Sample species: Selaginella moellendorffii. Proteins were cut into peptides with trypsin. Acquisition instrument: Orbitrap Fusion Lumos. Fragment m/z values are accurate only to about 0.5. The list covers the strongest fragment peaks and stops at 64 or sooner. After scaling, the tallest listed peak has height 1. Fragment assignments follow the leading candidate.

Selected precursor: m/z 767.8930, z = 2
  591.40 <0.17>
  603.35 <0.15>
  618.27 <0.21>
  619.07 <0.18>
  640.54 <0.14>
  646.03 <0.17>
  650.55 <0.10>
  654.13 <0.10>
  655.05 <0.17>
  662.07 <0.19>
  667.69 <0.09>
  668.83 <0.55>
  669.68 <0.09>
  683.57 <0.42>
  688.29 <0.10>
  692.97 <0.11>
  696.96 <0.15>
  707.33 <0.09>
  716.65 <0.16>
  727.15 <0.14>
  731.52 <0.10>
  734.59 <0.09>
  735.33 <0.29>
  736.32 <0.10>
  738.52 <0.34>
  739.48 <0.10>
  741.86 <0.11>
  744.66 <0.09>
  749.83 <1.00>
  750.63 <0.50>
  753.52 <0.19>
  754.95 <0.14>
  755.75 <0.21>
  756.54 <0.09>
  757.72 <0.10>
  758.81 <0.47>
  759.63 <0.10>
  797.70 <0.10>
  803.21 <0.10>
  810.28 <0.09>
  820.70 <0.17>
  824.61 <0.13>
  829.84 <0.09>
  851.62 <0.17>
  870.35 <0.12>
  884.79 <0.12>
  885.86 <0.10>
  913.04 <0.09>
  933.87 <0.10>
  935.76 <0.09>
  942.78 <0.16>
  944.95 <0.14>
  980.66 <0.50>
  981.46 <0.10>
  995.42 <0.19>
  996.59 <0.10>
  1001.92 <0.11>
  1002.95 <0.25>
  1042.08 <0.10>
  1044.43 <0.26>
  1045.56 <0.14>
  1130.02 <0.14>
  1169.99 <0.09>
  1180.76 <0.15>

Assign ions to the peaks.
591.40 y5 | 738.52 y6 | 851.62 y7 | 980.66 y8 | 1180.76 y10 | 797.70 b7 | 758.81 p-H2O²⁺ | 739.48 y6 iso1

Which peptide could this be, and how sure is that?
LLQSLELFDADDR - high, 98%

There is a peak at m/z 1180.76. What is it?
m/z: 1180.76 | Ion: y10 | Description: the last 10 residues (SLELFDADDR), charge 1+